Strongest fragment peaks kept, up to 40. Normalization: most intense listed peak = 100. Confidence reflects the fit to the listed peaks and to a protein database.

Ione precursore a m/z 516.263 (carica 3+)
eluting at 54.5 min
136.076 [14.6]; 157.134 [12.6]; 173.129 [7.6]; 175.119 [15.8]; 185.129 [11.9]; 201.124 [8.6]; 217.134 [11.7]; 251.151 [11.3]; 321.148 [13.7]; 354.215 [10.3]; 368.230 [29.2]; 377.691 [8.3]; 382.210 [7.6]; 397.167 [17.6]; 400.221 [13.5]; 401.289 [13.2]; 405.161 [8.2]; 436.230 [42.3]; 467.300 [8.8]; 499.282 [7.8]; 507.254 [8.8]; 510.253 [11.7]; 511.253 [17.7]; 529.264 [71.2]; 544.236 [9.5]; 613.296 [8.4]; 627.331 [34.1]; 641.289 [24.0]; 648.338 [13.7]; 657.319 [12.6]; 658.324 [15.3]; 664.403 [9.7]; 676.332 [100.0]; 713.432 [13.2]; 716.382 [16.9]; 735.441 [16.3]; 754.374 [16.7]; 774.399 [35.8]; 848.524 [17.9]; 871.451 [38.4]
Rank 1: KGVDEFPFC[Carbamidomethyl]VHLV
Chance of being right: 99%
Molecular formula: C72H107N17O19S; Monoisotopic mass: 1545.7650 Da; Explained intensity: 69%; Bond coverage: 7 of 12; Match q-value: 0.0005; Measured neutral mass: 1545.767 Da; Peptide ends: one end was not made by the enzyme; Order taken from the database: K1-D4, H11-V13
Annotated peaks:
368.230	y3
467.300	y4
627.331	y5
774.399	y6
871.451	y7
436.230	y7 2+
400.221	b4
529.264	b5
676.332	b6
382.210	b4-H2O
511.253	b5-H2O
658.324	b6-H2O
648.338	a6
251.151	HL internal
397.167	C[Carbamidomethyl]VH internal
405.161	PFC[Carbamidomethyl] internal
510.253	C[Carbamidomethyl]VHL internal
544.236	FC[Carbamidomethyl]VH internal
641.289	PFC[Carbamidomethyl]VH internal
754.374	PFC[Carbamidomethyl]VHL internal

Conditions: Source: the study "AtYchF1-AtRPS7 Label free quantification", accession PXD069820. The sample analysed here came from Arabidopsis thaliana. Sample conditions: material: whole seedlings; time: 11 days old. The peptides result from digestion with trypsin. Spectra were recorded on Orbitrap Fusion Lumos using HCD fragmentation.